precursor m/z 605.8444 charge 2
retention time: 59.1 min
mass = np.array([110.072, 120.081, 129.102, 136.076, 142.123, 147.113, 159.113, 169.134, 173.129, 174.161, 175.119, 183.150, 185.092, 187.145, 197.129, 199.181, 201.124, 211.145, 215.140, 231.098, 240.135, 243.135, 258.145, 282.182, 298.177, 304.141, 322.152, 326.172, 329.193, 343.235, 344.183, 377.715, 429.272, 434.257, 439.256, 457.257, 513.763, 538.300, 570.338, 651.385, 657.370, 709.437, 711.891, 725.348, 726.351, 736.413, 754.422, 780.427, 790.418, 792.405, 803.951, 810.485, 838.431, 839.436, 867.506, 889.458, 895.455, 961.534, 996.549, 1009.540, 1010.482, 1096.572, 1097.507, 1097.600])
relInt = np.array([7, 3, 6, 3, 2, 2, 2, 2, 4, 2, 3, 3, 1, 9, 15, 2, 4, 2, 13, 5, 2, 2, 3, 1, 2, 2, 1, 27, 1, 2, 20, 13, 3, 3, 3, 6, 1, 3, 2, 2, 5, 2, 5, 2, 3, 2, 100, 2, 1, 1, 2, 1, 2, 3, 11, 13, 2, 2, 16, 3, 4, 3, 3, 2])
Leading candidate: LTELPSLGAGPR
Confidence: very strong
Monoisotopic mass: 1209.6717 Da
Matched intensity: 45%
Bonds covered: 8 of 11
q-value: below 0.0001
Residues the ladder does not order: L7-A9, G10-P11
Peak identities: 173.129 internal SL-CO | 175.119 y(1) | 183.150 internal LP-CO | 185.092 internal PS | 187.145 a(2) | 197.129 b(2)-H2O | 201.124 internal SL | 211.145 internal LP | 215.140 b(2) | 231.098 internal TE | 240.135 internal SLG-H2O | 243.135 internal EL | 258.145 internal SLG | 298.177 internal LPS | 326.172 b(3)-H2O | 329.193 y(3) | 344.183 b(3) | 377.715 y(8)²⁺ | 434.257 y(9)²⁺ | 439.256 b(4)-H2O | 570.338 y(6) | 657.370 y(7) | 867.506 y(9) | 996.549 y(10) | 1097.600 y(11)

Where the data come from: The analysed material came from Cricetulus griseus. A non-antibody-producing CHO-K1GS cell line was grown in shake flasks to compare the proteome of exponential and stationary growth phases. Cells were harvested at 96 h (exponential, n = 4 flasks) and at 168 h (stationary, n = 4 flasks) after seeding. Sample details: strain: CHO-K1GS (non-antibody producing); material: cell pellet; medium: CD FortiCHO with 4 mM L-glutamine; treatment: cycloheximide before harvest; dose: 100 µg/ml for 5 min; time: 96 h (exponential phase). Enzymatic digestion was performed using trypsin. Which instrument and fragmentation? Orbitrap Eclipse and HCD.